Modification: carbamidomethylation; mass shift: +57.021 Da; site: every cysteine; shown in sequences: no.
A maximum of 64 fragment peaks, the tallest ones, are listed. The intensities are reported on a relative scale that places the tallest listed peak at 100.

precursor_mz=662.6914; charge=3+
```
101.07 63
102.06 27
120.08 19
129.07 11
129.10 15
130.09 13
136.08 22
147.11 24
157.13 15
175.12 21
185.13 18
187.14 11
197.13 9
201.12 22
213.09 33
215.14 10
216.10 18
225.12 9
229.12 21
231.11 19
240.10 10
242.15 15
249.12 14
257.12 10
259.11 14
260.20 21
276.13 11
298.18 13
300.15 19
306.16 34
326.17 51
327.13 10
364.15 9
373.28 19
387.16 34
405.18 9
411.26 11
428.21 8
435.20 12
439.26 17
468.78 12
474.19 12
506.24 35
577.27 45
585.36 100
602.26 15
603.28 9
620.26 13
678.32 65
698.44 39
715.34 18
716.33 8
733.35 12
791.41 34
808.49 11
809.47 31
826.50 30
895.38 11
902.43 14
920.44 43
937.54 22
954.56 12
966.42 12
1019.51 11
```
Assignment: QFQ(+0.98)SQLADLQQLPDILK
P(correct): 55%
Other candidates: Q(+0.98)FQSQLADLQQLPDILK (30%); QFQSQ(+0.98)LADLQQLPDILK (10%)
Taxon: Homo sapiens
Measured neutral mass: 1985.052 Da
Peak identities (first sequence): 101.07: a1, 120.08: imm F, 129.10: y1-18, 130.09: y1-17, 147.11: y1, 157.13: internal-LA-28, 185.13: internal-LA, 187.14: y3^2+, 201.12: internal-DL-28, 213.09: internal-PD, 216.10: internal-SQ, 229.12: internal-DL, 242.15: internal-QL, 257.12: internal-QQ, 259.11: b2-17, 260.20: y2, 276.13: b2, 300.15: internal-LAD, 326.17: internal-LPD, 364.15: internal-FQ(+0.98)S, 373.28: y3, 387.16: b3-18, 405.18: b3, 428.21: internal-QLAD, 439.26: internal-LPDI, 468.78: y8-18^2+, 474.19: b4-18, 585.36: y5, 602.26: b5-18, 620.26: b5, 698.44: y6, 715.34: b6-18, 716.33: b6-17, 733.35: b6, 808.49: y7-18, 809.47: y7-17, 826.50: y7, 937.54: y8-17, 954.56: y8

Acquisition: The sample analysed here came from Homo sapiens. Sample details: material: ejaculated spermatozoa. The protein sample was treated with trypsin for digestion. Ions fragmented via HCD.